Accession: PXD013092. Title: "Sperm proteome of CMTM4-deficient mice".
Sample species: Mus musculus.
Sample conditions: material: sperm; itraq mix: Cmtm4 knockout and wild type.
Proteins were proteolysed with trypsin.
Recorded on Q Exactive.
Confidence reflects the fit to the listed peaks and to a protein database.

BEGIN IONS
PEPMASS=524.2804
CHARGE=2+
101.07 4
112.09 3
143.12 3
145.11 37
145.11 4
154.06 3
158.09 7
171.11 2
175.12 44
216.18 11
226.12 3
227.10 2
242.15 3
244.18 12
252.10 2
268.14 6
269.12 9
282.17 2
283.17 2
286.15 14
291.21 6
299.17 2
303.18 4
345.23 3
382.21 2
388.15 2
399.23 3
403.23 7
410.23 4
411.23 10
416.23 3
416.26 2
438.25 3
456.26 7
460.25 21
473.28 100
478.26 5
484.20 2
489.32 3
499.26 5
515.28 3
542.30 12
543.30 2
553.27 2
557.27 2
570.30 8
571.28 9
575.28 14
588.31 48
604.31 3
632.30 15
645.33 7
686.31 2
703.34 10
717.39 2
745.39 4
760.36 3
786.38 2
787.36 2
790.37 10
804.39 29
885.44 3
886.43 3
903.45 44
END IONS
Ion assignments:
| m/z | ion |
|---|---|
| 101.07 | imm. Q |
| 112.09 | imm. R-17 |
| 145.11 | tag ion |
| 158.09 | y1-17 |
| 175.12 | y1 |
| 286.15 | y2-18 |
| 345.23 | b2 |
| 403.23 | y3 |
| 515.28 | parent-18^2 |
| 645.33 | b5 |
| 686.31 | y6-17 |
| 703.34 | y6 |
| 790.37 | y7 |
Proposed sequence: [+144.1021]-LSGQDVER
Match confidence: 0.35
Close rivals: [+144.1021]-LSQGDVER (confidence 0.35); [+144.1021]-LSDGLDQR (confidence 0.10)
Observed mass: 1046.546 Da